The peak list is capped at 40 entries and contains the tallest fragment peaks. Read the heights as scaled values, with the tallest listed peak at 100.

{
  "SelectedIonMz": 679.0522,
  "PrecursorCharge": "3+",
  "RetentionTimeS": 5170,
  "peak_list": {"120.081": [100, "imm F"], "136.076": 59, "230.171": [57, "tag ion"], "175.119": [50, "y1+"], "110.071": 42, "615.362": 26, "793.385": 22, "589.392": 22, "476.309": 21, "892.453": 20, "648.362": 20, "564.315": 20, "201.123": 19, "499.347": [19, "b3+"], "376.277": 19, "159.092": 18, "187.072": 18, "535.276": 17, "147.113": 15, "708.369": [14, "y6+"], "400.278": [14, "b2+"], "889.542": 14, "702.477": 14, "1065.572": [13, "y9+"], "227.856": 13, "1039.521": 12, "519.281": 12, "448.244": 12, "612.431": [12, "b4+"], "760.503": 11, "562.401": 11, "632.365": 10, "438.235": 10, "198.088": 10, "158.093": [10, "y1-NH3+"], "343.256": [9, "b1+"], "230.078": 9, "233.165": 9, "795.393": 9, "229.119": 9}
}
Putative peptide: (tmt)-IGVITQEPFLFEGTVR (prob. 0.90)
Calculated monoisotopic mass: 2034.1353 Da; Intensity explained: 36%; Precursor neutral mass: 2034.135 Da; Residues the ladder does not order: T5-E7, P8-L10, F11-V15

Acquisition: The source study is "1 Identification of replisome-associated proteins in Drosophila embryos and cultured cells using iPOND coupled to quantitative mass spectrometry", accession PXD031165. The specimen is from Drosophila melanogaster. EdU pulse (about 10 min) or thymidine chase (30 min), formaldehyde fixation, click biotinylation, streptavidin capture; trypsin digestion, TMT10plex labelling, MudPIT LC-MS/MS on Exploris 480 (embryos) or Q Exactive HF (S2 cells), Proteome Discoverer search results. The sample: extract: iPOND streptavidin pull-down of EdU-labelled nascent chromatin; multiplexed conditions: EdU pulse and thymidine chase replicates. Digestion protease: trypsin. Tandem mass spectra were obtained by HCD.